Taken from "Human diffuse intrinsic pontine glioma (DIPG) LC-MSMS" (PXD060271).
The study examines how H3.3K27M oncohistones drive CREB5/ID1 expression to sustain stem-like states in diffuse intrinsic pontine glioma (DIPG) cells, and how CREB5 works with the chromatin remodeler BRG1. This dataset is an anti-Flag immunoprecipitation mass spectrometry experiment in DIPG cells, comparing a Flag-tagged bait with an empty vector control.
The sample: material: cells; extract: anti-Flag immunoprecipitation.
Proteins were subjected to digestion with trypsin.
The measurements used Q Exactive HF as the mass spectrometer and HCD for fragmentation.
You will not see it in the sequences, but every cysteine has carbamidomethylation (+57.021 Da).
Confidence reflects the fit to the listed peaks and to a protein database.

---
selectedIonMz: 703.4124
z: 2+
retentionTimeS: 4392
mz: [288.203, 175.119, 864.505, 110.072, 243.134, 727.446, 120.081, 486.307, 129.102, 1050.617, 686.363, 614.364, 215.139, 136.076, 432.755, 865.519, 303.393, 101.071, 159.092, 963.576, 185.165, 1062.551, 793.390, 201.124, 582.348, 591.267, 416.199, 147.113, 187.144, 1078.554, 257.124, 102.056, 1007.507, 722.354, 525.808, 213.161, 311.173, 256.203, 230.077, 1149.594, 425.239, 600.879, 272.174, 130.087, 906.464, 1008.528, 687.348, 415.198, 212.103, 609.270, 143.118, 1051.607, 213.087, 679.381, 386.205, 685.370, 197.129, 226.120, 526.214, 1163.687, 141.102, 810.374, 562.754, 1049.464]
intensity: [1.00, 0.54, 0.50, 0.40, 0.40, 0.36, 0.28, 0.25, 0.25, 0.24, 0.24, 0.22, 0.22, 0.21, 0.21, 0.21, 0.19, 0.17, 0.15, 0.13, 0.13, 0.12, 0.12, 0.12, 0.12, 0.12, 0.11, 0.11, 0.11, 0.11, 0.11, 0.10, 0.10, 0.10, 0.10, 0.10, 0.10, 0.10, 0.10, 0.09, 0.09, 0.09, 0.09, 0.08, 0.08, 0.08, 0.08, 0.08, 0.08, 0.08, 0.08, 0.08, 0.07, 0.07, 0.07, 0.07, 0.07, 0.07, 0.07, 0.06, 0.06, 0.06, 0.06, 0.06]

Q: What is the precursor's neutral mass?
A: 1404.810 Da, which is the difference m/z − 1.00728 multiplied by 2.

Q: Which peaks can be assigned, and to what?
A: 175.119: y1; 486.307: y4; 614.364: y5; 727.446: y6; 864.505: y7; 432.755: y7++; 963.576: y8; 1050.617: y9; 525.808: y9++; 1163.687: y10; 582.348: y10++; 243.134: b2; 679.381: b6; 425.239: b4-H2O; 215.139: a2; 101.071: Imm-Q; 102.056: Imm-E; 110.072: Imm-H

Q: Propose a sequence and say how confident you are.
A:
#1 LELSVHLQPITR | secure